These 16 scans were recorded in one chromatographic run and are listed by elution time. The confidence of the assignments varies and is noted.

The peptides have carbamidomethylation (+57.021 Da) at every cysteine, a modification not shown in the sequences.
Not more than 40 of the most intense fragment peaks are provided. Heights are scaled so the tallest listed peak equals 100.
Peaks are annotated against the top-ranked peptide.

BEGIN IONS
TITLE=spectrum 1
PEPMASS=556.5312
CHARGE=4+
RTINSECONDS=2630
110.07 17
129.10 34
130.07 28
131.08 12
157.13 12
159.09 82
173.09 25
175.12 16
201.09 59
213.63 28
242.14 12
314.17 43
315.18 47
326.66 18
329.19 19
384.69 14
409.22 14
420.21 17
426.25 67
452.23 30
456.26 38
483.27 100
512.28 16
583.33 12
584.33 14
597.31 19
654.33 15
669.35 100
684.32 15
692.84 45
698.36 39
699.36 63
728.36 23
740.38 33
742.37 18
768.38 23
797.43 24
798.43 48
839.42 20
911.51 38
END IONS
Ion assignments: 131.08 is a2, 159.09 is W immonium, 175.12 is y1, 213.63 is y4++, 242.14 is y5++, 315.18 is b3, 326.66 is y6-NH3++, 329.19 is y3, 384.69 is b8++, 409.22 is y4-NH3, 420.21 is b9++, 426.25 is y4, 483.27 is y5, 597.31 is b6, 654.33 is b7, 669.35 is y6, 684.32 is b14-NH3++, 692.84 is b14++, 728.36 is y14++, 740.38 is y7, 742.37 is b15++, 768.38 is b8
Interpretation: SARPGQGNASTDKNVAWGPGPR
Posterior probability: 0.99
Not ruled out: nothing close
Likely co-fragmented peptide: AELVDAHTVR/2 at m/z 555.80, with 201.09 is b2, 314.17 is b3, 583.33 is y5, 698.36 is y6, 797.43 is y7

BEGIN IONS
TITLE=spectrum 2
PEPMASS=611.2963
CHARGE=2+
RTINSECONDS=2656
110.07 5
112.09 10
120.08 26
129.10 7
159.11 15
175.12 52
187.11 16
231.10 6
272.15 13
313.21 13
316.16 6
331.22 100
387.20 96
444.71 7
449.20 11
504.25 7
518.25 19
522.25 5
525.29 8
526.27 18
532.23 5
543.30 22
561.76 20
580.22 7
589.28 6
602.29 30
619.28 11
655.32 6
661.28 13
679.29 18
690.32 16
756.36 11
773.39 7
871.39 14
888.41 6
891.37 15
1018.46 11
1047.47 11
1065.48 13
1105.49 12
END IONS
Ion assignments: 112.09 is R-NH3 immonium, 120.08 is F immonium, 159.11 is a2, 175.12 is y1, 187.11 is b2, 231.10 is internal TE, 313.21 is y2-H2O, 316.16 is b3-H2O, 331.22 is y2, 387.20 is y6++, 444.71 is y7++, 449.20 is b4, 518.25 is y8++, 525.29 is y4-H2O, 526.27 is y4-NH3, 543.30 is y4, 561.76 is y9++, 602.29 is parent-H2O++, 655.32 is y5-NH3, 661.28 is b6-H2O, 679.29 is b6, 756.36 is y6-NH3, 773.39 is y6, 871.39 is y7-NH3, 888.41 is y7, 891.37 is b8, 1018.46 is y8-NH3, 1047.47 is b9, 1105.49 is y9-NH3
Interpretation: VSFDTEPDRR
Posterior probability: 0.99
Not ruled out: nothing close
Protein match: Cold shock protein (cspA4, Q1MDP0)

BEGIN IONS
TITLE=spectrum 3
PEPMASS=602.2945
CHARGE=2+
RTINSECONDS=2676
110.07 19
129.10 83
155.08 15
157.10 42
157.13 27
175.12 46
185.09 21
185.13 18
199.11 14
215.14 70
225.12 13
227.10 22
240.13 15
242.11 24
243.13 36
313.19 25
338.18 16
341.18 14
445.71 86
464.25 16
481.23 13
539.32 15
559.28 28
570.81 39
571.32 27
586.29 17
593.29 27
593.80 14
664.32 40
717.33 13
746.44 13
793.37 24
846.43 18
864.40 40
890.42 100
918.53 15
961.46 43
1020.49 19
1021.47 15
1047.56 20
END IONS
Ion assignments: 157.13 is internal IA-CO, 175.12 is y1, 185.13 is internal IA, 199.11 is internal PE-CO, 215.14 is a2, 225.12 is b2-H2O, 227.10 is internal PE, 243.13 is b2, 445.71 is y8++, 464.25 is y4, 481.23 is y9++, 593.29 is y5, 664.32 is y6, 793.37 is y7, 890.42 is y8, 961.46 is y9
Interpretation: EIAPEAETSTR
Posterior probability: 0.99
Not ruled out: nothing close

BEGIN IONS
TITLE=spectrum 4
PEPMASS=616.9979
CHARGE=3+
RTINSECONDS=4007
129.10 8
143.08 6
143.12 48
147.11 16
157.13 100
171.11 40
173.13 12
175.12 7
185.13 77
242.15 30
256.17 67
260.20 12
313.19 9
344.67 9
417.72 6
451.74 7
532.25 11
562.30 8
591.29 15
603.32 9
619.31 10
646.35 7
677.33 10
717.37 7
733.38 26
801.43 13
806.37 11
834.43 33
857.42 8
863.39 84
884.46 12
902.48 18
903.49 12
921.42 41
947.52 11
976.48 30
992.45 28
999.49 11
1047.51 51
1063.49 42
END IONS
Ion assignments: 175.12 is y1, 344.67 is b6++, 417.72 is y7++, 451.74 is b8++, 591.29 is b5, 646.35 is y5, 733.38 is y6, 801.43 is b7, 834.43 is y7, 884.46 is b8-H2O, 902.48 is b8, 947.52 is y8
Interpretation: FRADTPLTLTSDEVKR
Posterior probability: 0.99
Not ruled out: nothing close
Likely co-fragmented peptide: AIALGEDQGMVK/2 at m/z 616.32, with 147.11 is y1, 185.13 is b2, 256.17 is b3, 562.30 is y5, 677.33 is y6, 806.37 is y7, 863.39 is y8, 976.48 is y9, 1047.51 is y10

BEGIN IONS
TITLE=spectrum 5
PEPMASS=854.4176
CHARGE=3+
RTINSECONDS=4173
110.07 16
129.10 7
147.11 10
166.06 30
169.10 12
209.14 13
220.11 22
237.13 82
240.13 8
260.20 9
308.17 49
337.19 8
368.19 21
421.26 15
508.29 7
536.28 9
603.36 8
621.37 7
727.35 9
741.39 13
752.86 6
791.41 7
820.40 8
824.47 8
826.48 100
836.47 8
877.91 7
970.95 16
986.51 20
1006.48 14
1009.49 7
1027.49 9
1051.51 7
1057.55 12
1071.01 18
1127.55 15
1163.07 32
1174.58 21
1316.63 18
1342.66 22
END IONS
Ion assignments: 110.07 is H immonium, 129.10 is y1-H2O, 147.11 is y1, 169.10 is internal AP, 209.14 is a2, 237.13 is b2, 260.20 is y2, 308.17 is b3, 421.26 is b4, 508.29 is b5, 603.36 is b6-H2O, 621.37 is b6, 877.91 is y17++, 970.95 is y19++, 1027.49 is y20++, 1071.01 is y21++, 1127.55 is y22++, 1163.07 is y23++
Interpretation: VHALSIGENSVHGSDAPETAAEEIK
Posterior probability: 0.90
Not ruled out: nothing close
Protein match: Nucleoside diphosphate kinase (ndk, A0A1B1C568)

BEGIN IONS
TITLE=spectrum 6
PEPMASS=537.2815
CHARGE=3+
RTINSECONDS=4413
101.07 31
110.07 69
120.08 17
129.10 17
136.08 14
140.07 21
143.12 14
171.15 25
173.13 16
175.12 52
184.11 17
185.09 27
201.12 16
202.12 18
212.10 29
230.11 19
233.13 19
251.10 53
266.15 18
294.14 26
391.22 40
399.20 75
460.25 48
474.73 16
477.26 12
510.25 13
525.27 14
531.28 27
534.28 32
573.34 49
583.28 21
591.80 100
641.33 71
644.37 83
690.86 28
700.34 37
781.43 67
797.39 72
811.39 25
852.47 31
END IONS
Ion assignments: 101.07 is a1, 110.07 is H immonium, 173.13 is internal TV-CO, 175.12 is y1, 201.12 is internal TV, 202.12 is y3++, 212.10 is b2-H2O, 230.11 is b2, 391.22 is y7++, 460.25 is y4, 474.73 is b9-H2O++, 477.26 is y9++, 510.25 is b10-H2O++, 531.28 is parent-H2O+++, 534.28 is y10++, 573.34 is y5, 583.28 is y11-NH3++, 591.80 is y11++, 641.33 is y12++, 644.37 is y6, 690.86 is y13++, 781.43 is y7, 811.39 is b8-H2O, 852.47 is y8
Interpretation: QTVVDNTAHALGIDR
Posterior probability: 0.99
Not ruled out: nothing close

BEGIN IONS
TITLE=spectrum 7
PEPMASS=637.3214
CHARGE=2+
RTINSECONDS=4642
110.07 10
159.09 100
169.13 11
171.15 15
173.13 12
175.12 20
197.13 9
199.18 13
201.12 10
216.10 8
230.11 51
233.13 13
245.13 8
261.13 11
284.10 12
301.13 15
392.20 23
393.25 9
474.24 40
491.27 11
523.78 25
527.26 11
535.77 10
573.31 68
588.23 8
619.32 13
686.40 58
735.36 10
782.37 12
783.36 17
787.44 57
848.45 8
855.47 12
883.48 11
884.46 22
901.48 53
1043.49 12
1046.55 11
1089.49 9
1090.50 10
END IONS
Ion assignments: 159.09 is W immonium, 175.12 is y1, 216.10 is internal NT, 301.13 is internal WN, 474.24 is y4, 535.77 is y9-NH3++, 573.31 is y5, 686.40 is y6, 783.36 is b7-NH3, 787.44 is y7, 883.48 is y8-H2O, 884.46 is y8-NH3, 901.48 is y8
Interpretation: ADWNTLVNNAR
Posterior probability: 0.99
Not ruled out: nothing close

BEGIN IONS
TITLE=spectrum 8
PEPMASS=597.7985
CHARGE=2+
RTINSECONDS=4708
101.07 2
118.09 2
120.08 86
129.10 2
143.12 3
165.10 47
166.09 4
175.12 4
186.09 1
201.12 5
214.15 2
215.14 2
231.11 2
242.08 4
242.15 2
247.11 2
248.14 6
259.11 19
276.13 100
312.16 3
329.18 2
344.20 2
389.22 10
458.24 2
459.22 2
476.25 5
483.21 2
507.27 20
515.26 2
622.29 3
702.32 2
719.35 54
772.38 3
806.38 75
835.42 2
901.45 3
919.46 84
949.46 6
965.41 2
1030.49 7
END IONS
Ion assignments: 101.07 is Q immonium, 120.08 is F immonium, 175.12 is y1, 201.12 is internal IS, 214.15 is internal QI-CO, 242.15 is internal QI, 248.14 is a2, 259.11 is b2-NH3, 276.13 is b2, 329.18 is internal QIS, 389.22 is b3, 458.24 is b4-H2O, 459.22 is b4-NH3, 476.25 is b4, 507.27 is y4, 515.26 is y9-H2O++, 622.29 is y5, 702.32 is y6-NH3, 719.35 is y6, 806.38 is y7, 901.45 is y8-H2O, 919.46 is y8, 1030.49 is y9-NH3
Interpretation: FQISPDGQFR
Posterior probability: 0.99
Not ruled out: nothing close

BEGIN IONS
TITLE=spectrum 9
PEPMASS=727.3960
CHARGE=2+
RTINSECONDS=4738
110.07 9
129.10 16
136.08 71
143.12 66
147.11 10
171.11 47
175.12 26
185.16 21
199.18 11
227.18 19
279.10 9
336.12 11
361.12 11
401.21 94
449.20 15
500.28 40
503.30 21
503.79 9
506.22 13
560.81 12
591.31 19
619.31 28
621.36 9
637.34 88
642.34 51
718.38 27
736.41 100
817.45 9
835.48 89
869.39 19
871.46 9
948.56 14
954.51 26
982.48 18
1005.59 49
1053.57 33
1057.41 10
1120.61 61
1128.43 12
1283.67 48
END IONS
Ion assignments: 110.07 is H immonium, 136.08 is Y immonium, 143.12 is a2, 171.11 is b2, 175.12 is y1, 279.10 is internal YD, 336.12 is internal YDG, 401.21 is y3, 449.20 is b4, 500.28 is y4, 503.30 is y9++, 506.22 is b5, 560.81 is y10++, 591.31 is a6, 619.31 is b6, 637.34 is y5, 642.34 is y11++, 718.38 is b7, 736.41 is y6, 817.45 is b8, 835.48 is y7, 948.56 is y8, 954.51 is b9, 1005.59 is y9, 1053.57 is b10, 1120.61 is y10, 1283.67 is y11
Interpretation: AVYDGLVVHVPER
Posterior probability: 0.99
Not ruled out: nothing close

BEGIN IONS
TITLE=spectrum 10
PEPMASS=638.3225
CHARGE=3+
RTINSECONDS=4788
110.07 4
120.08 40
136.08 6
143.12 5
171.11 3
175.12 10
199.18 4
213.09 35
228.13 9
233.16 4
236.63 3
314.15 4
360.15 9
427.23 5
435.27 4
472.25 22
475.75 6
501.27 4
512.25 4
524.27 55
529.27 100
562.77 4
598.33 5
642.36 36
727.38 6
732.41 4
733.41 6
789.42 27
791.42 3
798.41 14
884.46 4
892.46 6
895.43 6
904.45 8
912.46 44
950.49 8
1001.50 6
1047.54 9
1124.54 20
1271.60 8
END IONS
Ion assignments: 110.07 is H immonium, 120.08 is F immonium, 136.08 is Y immonium, 143.12 is internal IG-CO, 171.11 is internal IG, 175.12 is y1, 199.18 is a2, 213.09 is internal PD, 236.63 is y4++, 360.15 is internal PDF, 435.27 is b4, 472.25 is y4, 512.25 is y5-NH3, 529.27 is y5, 562.77 is b10++, 598.33 is b5, 642.36 is y6, 727.38 is b6, 789.42 is y7, 798.41 is b7, 884.46 is a8, 895.43 is b8-NH3, 904.45 is y8, 912.46 is b8, 1001.50 is y9, 1124.54 is b10, 1271.60 is b11
Interpretation: LLAHYEANPDFIGPAER
Posterior probability: 0.99
Not ruled out: nothing close

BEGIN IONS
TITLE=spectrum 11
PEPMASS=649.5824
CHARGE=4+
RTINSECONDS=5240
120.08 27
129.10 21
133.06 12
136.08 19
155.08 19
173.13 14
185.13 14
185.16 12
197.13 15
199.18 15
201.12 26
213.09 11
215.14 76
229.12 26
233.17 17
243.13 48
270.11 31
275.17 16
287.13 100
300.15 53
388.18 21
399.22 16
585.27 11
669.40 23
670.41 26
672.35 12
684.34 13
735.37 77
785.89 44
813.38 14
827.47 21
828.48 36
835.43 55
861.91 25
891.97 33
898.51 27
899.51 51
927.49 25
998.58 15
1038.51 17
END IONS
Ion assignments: 129.10 is y1-H2O, 215.14 is a2, 243.13 is b2, 270.11 is internal GPD, 275.17 is y2, 388.18 is internal GSDK, 399.22 is b4, 735.37 is y14++, 785.89 is y15++, 813.38 is b8, 835.43 is y16++, 891.97 is y17++, 927.49 is y18++
Interpretation: EIVGPDMAIVTPGIRPDGSDKGDQK
Posterior probability: 0.90
Not ruled out: nothing close

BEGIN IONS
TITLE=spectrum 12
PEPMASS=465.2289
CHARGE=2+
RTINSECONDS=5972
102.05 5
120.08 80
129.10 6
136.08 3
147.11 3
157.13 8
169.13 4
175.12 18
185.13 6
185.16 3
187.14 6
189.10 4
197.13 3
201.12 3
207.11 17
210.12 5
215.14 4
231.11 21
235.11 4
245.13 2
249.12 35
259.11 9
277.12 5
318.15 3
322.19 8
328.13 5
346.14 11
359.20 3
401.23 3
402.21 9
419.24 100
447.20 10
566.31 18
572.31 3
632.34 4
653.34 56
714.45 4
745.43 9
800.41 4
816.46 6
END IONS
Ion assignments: 102.05 is a1, 120.08 is F immonium, 175.12 is y1, 207.11 is internal FS-CO, 235.11 is internal FS, 245.13 is internal FP, 249.12 is a2, 259.11 is b2-H2O, 277.12 is b2, 322.19 is y2, 346.14 is b3-H2O, 401.23 is y3-H2O, 402.21 is y3-NH3, 419.24 is y3, 566.31 is y4, 653.34 is y5, 800.41 is y6
Interpretation: EFSFPFR
Posterior probability: 0.99
Not ruled out: nothing close

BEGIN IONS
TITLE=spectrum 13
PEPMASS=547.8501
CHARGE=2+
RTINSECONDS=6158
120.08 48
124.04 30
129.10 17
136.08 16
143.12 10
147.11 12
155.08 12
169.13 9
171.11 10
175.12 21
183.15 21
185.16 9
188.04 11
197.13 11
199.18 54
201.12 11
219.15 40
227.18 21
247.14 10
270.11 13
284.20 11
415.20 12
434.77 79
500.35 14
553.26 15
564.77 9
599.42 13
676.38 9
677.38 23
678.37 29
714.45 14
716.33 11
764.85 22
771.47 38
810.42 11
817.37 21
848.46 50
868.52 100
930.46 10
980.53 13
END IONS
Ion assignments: 175.12 is y1, 199.18 is a2, 227.18 is b2, 270.11 is internal PGD, 434.77 is y8++, 500.35 is y4, 599.42 is y5, 714.45 is y6, 771.47 is y7, 868.52 is y8
Interpretation: ILPGDVVLLR
Posterior probability: 0.99
Not ruled out: nothing close
Likely co-fragmented peptide: GM(ox)PIPVVITYYQDK/3 at m/z 547.28, with 147.11 is y1, 415.20 is b4, 553.26 is y4, 716.33 is y5, 817.37 is y6, 930.46 is y7

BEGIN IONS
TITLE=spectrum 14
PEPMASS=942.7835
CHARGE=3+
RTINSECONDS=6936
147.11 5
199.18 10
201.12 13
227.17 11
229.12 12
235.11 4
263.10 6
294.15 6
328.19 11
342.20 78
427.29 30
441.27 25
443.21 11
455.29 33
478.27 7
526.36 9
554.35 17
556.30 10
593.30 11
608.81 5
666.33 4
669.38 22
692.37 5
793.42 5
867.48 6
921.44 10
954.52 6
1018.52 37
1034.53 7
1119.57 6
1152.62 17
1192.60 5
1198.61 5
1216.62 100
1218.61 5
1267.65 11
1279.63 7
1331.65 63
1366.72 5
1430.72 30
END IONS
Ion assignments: 147.11 is y1, 201.12 is y2-NH3, 235.11 is a2, 263.10 is b2, 692.37 is y6, 921.44 is y8, 1034.53 is y9, 1192.60 is y11, 1279.63 is y12
Interpretation: DFIEDKAGSELDNLSSAINDQQAFAK
Posterior probability: 0.90
Not ruled out: nothing close
Likely co-fragmented peptide: LLDIVDPTPQTVDALM(ox)K/2 at m/z 943.00, with 227.17 is b2, 294.15 is y2, 342.20 is b3, 455.29 is b4, 478.27 is y4, 554.35 is b5, 593.30 is y5, 669.38 is b6, 793.42 is y7, 867.48 is b8, 1018.52 is y9, 1119.57 is y10, 1216.62 is y11, 1331.65 is y12, 1430.72 is y13

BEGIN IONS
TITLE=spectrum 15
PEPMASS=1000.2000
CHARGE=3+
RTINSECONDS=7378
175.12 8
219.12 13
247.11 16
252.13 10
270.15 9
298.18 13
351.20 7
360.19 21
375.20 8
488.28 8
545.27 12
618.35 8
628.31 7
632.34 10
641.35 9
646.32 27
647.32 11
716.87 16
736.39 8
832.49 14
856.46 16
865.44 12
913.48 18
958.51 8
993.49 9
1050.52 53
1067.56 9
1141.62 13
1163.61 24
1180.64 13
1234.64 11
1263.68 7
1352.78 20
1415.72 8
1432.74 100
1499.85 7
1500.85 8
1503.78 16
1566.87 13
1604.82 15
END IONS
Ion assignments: 175.12 is y1, 219.12 is a2, 247.11 is b2, 252.13 is internal ATP-H2O, 270.15 is internal ATP, 360.19 is b3, 375.20 is y3, 488.28 is y4, 545.27 is b6, 628.31 is b7-H2O, 646.32 is b7, 716.87 is y13++, 736.39 is y6, 856.46 is b9, 865.44 is y7, 913.48 is b10, 993.49 is y8, 1050.52 is y9, 1067.56 is b12, 1163.61 is y10, 1180.64 is b13, 1234.64 is y11, 1263.68 is b14-H2O, 1415.72 is y13-NH3, 1432.74 is y13, 1503.78 is y14, 1566.87 is b17, 1604.82 is y15
Interpretation: M(ox)VIGGATPLGPGLTLTAPTAIGQETFLAER
Posterior probability: 0.65
Not ruled out: M(ox)VIGGATPIGPGLTLTAPTAIGQETFLAER 0.30

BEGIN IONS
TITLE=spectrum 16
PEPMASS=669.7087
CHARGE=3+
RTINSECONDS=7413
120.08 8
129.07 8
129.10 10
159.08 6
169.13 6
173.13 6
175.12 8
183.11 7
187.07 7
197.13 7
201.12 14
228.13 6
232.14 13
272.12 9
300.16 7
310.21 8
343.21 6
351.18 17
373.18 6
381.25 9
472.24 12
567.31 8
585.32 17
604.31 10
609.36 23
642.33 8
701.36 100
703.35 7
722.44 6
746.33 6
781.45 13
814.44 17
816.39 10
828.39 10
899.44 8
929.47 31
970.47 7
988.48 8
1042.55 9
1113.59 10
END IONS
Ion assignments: 169.13 is internal PV-CO, 173.13 is a2, 175.12 is y1, 183.11 is b2-H2O, 197.13 is internal PV, 201.12 is b2, 232.14 is y2, 272.12 is internal EAA, 300.16 is internal AID, 310.21 is internal IPV, 351.18 is y7++, 381.25 is internal AIPV, 472.24 is b5, 567.31 is b6-H2O, 585.32 is b6, 604.31 is y6, 609.36 is internal PVLAID, 701.36 is y7, 781.45 is b8, 814.44 is y8, 929.47 is y9, 1042.55 is y10, 1113.59 is y11
Interpretation: VTEAAIPVLAIDLPSGLDGR
Posterior probability: 0.99
Not ruled out: nothing close

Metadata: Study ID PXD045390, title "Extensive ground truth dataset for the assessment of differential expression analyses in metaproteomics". Enzymatic digestion was performed using trypsin. Acquisition: HCD on Orbitrap Exploris 480.